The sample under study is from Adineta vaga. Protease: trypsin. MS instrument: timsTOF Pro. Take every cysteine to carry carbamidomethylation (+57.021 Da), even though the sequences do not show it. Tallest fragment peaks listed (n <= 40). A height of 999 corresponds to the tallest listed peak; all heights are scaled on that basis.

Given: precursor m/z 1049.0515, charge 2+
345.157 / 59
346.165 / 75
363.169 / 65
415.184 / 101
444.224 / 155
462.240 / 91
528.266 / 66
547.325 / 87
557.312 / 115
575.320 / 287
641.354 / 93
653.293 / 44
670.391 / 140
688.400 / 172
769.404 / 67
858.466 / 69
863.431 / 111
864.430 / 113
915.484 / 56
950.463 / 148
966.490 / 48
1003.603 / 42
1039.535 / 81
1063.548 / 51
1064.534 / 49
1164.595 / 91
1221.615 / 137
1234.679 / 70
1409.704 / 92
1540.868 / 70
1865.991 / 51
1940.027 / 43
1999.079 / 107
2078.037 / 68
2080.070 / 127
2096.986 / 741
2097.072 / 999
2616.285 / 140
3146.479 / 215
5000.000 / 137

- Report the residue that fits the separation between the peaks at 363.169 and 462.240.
  The gap comes to 99.071. The residue that fits is valine (V), residue mass 99.068.

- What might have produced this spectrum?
    FQSVIITSGTLSPIDMYPK [99%]

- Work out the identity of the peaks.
  653.293: y_5
863.431: y_7
950.463: y_8
1063.548: y_9
1164.595: y_10
1221.615: y_11
1409.704: y_13
363.169: b_3
462.240: b_4
575.320: b_5
688.400: b_6
1234.679: b_12
345.157: b_3-H2O
444.224: b_4-H2O
557.312: b_5-H2O
670.391: b_6-H2O
858.466: b_8-H2O
915.484: b_9-H2O
547.325: a_5
864.430: y_7 M+1

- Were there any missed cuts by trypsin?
  No missed sites.

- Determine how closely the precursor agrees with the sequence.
  By calculation the m/z is 1049.0505, which means an error of +1.0 ppm.

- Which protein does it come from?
  General transcription and DNA repair factor IIH helicase subunit XPD (EDS130_LOCUS30264, A0A815D8G0, Adineta ricciae), residues 451 to 469 (not unique: other genes encoding it, 6).

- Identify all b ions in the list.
  b3, b4, b5, b6 and b12.